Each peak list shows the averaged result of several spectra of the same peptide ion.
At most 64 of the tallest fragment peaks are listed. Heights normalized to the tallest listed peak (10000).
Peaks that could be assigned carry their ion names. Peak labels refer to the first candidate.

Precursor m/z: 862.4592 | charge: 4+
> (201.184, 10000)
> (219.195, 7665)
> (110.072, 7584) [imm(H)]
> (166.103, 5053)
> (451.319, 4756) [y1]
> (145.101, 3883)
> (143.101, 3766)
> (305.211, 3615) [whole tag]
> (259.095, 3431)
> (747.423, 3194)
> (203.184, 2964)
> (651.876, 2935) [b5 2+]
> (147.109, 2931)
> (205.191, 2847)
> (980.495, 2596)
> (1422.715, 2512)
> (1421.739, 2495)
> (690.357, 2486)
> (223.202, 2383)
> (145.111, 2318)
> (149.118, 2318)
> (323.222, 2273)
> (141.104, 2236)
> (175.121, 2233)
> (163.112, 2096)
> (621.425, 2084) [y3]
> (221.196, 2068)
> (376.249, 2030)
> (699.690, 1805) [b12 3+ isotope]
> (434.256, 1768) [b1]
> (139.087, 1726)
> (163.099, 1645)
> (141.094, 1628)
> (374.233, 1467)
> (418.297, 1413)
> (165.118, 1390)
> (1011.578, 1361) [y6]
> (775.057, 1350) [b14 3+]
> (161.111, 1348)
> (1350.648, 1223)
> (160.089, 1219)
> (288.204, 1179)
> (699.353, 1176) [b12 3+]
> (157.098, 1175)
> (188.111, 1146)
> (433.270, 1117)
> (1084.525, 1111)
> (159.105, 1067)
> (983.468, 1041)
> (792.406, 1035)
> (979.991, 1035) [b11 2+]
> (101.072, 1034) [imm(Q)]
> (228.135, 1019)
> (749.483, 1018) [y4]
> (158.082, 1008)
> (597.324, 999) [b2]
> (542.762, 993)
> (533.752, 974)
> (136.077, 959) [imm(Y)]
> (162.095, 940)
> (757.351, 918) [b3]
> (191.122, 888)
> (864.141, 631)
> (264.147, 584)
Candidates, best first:
- [+304.2054]-EYC[+57.0215]IK[+304.2054]PMNC[+57.0215]PGHVQIFN[+0.9840]QGLK[+304.2054]: 95%
- [+304.2054]-EYC[+57.0215]IK[+304.2054]PMN[+0.9840]C[+57.0215]PGHVQIFNQGLK[+304.2054]: 5%
These differ only in where the modification sits.
Calculated monoisotopic mass: 3445.8077 Da; Intensity explained: 25%; Cleavages seen: 11 of 20; Protein match: Threonine--tRNA ligase (thrS, P0A8M3); Protein positions: 326-346

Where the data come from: The biological material was derived from Escherichia coli. For these spectra the fragmentation method was HCD.